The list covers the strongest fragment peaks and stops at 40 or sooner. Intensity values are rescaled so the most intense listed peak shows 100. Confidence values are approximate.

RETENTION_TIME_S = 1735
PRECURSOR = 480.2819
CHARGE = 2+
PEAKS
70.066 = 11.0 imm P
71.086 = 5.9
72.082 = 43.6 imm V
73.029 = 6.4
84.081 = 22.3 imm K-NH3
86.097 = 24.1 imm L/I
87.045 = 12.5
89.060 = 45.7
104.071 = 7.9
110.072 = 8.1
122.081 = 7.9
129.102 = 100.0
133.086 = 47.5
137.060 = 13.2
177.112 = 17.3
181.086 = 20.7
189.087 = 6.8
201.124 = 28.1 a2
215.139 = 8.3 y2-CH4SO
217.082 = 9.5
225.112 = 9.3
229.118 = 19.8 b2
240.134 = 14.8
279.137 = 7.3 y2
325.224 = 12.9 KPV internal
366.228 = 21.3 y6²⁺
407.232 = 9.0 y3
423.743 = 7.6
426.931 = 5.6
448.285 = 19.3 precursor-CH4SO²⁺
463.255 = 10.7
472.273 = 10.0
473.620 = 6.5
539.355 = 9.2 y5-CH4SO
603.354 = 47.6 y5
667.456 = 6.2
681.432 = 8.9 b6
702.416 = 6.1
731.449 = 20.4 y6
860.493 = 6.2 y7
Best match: VEKPVKM(ox)L, confident, 99%
Modified residues: oxidation on M7; Bond coverage: 5 of 7; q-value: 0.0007; Protein match: Golgi reassembly-stacking protein 2 (GORASP2, Q9H8Y8); Location: 63-70; Neutral mass: 958.549 Da; Stretches of unproven order: P4-V5, M7-L8

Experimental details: Sample: Homo sapiens. The sample: strain: HMy2.C1R transfected with HLA-B*40:02; material: B lymphoblastoid cells; extract: HLA class I-bound peptides (W6/32 immunoaffinity, acid elution). Digestion enzyme: none used. The mass spectrometer used was Q Exactive, with HCD as the fragmentation method.